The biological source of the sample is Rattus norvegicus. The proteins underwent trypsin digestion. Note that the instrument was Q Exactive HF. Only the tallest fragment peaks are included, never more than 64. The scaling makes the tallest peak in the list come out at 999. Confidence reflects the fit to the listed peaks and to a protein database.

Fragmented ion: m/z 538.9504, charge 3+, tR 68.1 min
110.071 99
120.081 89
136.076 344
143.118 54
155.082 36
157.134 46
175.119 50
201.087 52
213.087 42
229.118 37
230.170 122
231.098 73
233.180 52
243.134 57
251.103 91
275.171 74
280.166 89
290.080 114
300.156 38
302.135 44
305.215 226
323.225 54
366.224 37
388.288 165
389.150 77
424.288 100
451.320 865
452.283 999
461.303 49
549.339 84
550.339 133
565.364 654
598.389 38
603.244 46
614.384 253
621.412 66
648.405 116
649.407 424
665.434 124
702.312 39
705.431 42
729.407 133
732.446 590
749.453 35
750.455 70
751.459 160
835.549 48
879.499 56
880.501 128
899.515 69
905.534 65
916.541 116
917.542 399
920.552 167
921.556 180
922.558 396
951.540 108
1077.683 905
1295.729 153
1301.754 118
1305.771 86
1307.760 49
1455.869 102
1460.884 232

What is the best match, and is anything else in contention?
EAIC[Carbamidomethyl]EVALDYK[TMTpro], probability 0.99

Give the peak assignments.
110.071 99 ?
120.081 89 ?
136.076 344 imm(Y)
143.118 54 ?
155.082 36 ?
157.134 46 ?
175.119 50 ?
201.087 52 b2
213.087 42 ?
229.118 37 ?
230.170 122 ?
231.098 73 ?
233.180 52 ?
243.134 57 ?
251.103 91 ?
275.171 74 ?
280.166 89 ?
290.080 114 ?
300.156 38 ?
302.135 44 ?
305.215 226 tag ion
323.225 54 ?
366.224 37 ?
388.288 165 ?
389.150 77 ?
424.288 100 ?
451.320 865 y1
452.283 999 ?
461.303 49 ?
549.339 84 ?
550.339 133 ?
565.364 654 ?
598.389 38 ?
603.244 46 b5
614.384 253 y2
621.412 66 ?
648.405 116 ?
649.407 424 ?
665.434 124 ?
702.312 39 b6
705.431 42 ?
729.407 133 y3
732.446 590 ?
749.453 35 ?
750.455 70 ?
751.459 160 ?
835.549 48 ?
879.499 56 ?
880.501 128 ?
899.515 69 ?
905.534 65 ?
916.541 116 ?
917.542 399 ?
920.552 167 ?
921.556 180 ?
922.558 396 ?
951.540 108 ?
1077.683 905 ?
1295.729 153 ?
1301.754 118 ?
1305.771 86 ?
1307.760 49 ?
1455.869 102 ?
1460.884 232 ?